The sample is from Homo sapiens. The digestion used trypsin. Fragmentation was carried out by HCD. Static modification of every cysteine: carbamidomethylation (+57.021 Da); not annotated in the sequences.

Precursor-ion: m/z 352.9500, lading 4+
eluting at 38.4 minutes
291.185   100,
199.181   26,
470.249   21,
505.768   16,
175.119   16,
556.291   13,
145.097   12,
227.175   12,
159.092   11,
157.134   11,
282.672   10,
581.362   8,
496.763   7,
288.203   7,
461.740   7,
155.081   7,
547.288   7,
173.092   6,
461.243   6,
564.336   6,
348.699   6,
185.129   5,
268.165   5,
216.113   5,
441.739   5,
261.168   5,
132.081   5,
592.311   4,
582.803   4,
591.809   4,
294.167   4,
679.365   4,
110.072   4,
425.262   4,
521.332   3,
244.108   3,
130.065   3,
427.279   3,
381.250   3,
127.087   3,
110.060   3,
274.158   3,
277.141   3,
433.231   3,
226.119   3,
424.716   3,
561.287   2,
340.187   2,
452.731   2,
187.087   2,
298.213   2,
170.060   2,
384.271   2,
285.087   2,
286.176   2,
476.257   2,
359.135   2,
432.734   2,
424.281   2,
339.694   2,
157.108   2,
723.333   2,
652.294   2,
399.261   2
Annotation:
175.12	y1 +R
288.20	y2 +I
581.36	y4 +HR
291.19	y4++
348.70	y5++ +D
441.74	y6++ +W
470.25	y7++ +G
505.77	y8++ +A
556.29	y9++ +T
591.81	y10++ +A
227.18	b2 +IL
298.21	b3 +A
399.26	b4 +T
157.11	y1-H2O
427.28	y3-NH3
564.34	y4-NH3
282.67	y4-NH3++
679.37	y5-NH3
339.69	y5-H2O++
340.19	y5-NH3++
432.73	y6-H2O++
461.24	y7-H2O++
461.74	y7-NH3++
496.76	y8-H2O++
547.29	y9-H2O++
582.80	y10-H2O++
381.25	b4-H2O
199.18	a2
145.10	int(AT-CO)
155.08	int(AT-H2O)
157.13	int(LA-CO)
173.09	int(AT)
185.13	int(LA)
216.11	int(GW-CO)
244.11	int(GW)
268.17	int(LAT-H2O)
286.18	int(LAT)
294.17	int(HR)
359.14	int(GWD)
110.07	immonium H
159.09	immonium W
592.31	y10++ iso1
Plausible peptides:
1) ILATAGWDHRIR	0.99
Modified residues: none
Elemental formula: C63H101N21O16
Error: -1.9 ppm
Explained intensity: 86%
Bond coverage: 9 of 11
Protein: Guanine nucleotide-binding protein subunit beta-like protein 1 (GNB1L, Q9BYB4)
Position in protein: 267-278
Observed mass: 1407.771 Da